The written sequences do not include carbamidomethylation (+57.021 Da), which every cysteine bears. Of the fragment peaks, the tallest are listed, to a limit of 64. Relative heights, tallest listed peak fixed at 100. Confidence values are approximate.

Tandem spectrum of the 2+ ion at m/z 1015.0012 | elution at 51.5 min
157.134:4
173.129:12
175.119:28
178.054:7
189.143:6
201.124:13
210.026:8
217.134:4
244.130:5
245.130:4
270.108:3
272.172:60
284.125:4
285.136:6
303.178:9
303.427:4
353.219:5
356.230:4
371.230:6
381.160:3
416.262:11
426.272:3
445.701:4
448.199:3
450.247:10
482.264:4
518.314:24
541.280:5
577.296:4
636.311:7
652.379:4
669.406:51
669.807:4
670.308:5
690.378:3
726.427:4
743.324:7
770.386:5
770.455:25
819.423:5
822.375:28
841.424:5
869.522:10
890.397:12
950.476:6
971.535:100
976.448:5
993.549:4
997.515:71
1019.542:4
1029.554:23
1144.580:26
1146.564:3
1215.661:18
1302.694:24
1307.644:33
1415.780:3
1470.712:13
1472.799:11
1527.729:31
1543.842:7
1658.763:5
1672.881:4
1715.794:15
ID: SLIGMGYYDCVTPGVIQR - 99%
Modifications: only the fixed ones; Monoisotopic mass: 2027.9809 Da; Bonds covered: 14 of 17; Protein: Glycine dehydrogenase (decarboxylating) (gcvP, A0A0S4KNF6); Protein positions: 82-99; Residues whose order the peaks leave open: S1-L2, P13-V15
Fragment annotation: a2 173.13; y1 175.12; b2 201.12; y2 303.18; b4-H2O 353.22; b4 371.23; y3 416.26; b6-H2O 541.28; y6-NH3 652.38; y6 669.41; y7 770.46; y8 869.52; y9 1029.55; y10 1144.58; y11 1307.64; y12 1470.71; y13 1527.73; y14 1658.76; y15 1715.79

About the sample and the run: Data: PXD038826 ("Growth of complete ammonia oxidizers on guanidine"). In terms of species, the sample is from Candidatus Nitrospira inopinata. Proteins were proteolysed with trypsin. Tandem mass spectra were obtained on Q Exactive HF by means of HCD fragmentation.